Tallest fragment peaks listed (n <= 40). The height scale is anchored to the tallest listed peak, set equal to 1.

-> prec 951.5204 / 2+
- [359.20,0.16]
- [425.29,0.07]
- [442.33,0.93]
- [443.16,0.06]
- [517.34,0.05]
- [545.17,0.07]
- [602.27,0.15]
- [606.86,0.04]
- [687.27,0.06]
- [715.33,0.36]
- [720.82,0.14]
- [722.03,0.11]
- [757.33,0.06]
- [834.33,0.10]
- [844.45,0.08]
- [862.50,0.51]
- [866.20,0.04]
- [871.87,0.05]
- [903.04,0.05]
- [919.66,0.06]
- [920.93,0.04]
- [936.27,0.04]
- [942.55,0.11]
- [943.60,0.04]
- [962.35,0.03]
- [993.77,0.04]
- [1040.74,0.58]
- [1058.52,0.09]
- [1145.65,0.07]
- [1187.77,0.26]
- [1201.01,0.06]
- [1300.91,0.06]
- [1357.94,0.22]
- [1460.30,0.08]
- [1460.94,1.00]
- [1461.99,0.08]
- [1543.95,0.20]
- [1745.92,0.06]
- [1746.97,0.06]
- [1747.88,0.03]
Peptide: [TMT6plex]-EWGLFPVSSLDGPLR
Reliability: 0.99
Modified residues: a TMT 6/10/11-plex tag on the N-terminus
Molecular formula: C86[13C]4H137N20[15N]O24
Calculated mass: 1901.0250 Da
Error: +0.7 ppm
Explained intensity: 83%
Cleavages seen: 8 of 14
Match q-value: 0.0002
Peaks accounted for: y4 at 442.33, y7 at 757.33, y10 at 1040.74, y11 at 1187.77, y12 at 1300.91, y13 at 1357.94, y14 at 1543.95, b1 at 359.20, b2 at 545.17, b3 at 602.27, b4 at 715.33, b5 at 862.50, b7 at 1058.52, b8 at 1145.65, b11 at 1460.94, y4-NH3 at 425.29, a2 at 517.34, a4 at 687.27, a5 at 834.33, precursor-H2O²⁺ at 942.55, y4 M+1 at 443.16, b11 M+1 at 1461.99

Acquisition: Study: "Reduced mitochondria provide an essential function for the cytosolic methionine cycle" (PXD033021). Sample organism: Paratrimastix pyriformis. Conditions of this sample: material: cells; tmt channels: differential centrifugation subcellular fractions (LOPIT). The protease used was trypsin. The mass spectrometer used was Orbitrap Fusion, with CID as the fragmentation method. MS2 resolution: low (0.5 m/z tolerance).